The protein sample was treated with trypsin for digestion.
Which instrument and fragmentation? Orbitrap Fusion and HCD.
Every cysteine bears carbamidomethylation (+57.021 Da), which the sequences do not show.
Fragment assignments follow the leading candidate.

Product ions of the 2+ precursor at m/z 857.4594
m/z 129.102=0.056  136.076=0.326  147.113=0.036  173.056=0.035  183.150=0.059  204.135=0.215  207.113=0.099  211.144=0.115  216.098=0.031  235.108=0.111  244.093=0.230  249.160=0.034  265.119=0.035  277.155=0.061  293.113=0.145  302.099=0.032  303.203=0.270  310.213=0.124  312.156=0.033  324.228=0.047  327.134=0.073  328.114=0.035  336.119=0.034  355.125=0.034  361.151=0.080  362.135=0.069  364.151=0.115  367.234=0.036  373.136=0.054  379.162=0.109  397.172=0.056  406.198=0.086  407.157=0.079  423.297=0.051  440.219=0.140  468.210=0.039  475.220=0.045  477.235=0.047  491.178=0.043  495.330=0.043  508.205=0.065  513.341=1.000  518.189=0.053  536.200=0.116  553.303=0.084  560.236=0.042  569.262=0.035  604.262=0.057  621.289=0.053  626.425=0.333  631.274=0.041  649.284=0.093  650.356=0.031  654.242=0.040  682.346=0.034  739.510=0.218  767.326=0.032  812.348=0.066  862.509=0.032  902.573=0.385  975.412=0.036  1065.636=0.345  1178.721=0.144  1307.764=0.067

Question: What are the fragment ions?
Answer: 147.113: y1+; 204.135: y2+; 303.203: y3+; 513.341: y5+; 626.425: y6+; 739.510: y7+; 902.573: y8+; 1065.636: y9+; 1178.721: y10+; 1307.764: y11+; 173.056: b2+; 244.093: b3+; 407.157: b4+; 536.200: b5+; 649.284: b6+; 812.348: b7+; 975.412: b8+; 129.102: y1-H2O+; 518.189: b5-H2O+; 631.274: b6-H2O+; 216.098: a3+; 379.162: a4+; 508.205: a5+; 621.289: a6+; 183.150: internal LP-CO; 207.113: internal AY-CO; 211.144: internal LP; 235.108: internal AY; 249.160: internal LY-CO; 265.119: internal YE-CO; 277.155: internal LY; 293.113: internal YE; 310.213: internal PIV; 324.228: internal ILP; 327.134: internal YY; 364.151: internal AYE; 367.234: internal PIVG; 406.198: internal YEL; 423.297: internal LPIV; 440.219: internal LYY; 477.235: internal AYEL; 553.303: internal LYYI; 569.262: internal YELY; 136.076: imm(Y)

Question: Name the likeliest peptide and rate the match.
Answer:
* GDAYELYYILPIVGK [very high, 99%]

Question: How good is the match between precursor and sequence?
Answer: The deviation from the calculated m/z of 857.4585 is +1.0 ppm.

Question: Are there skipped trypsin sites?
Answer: Missed cleavages: none.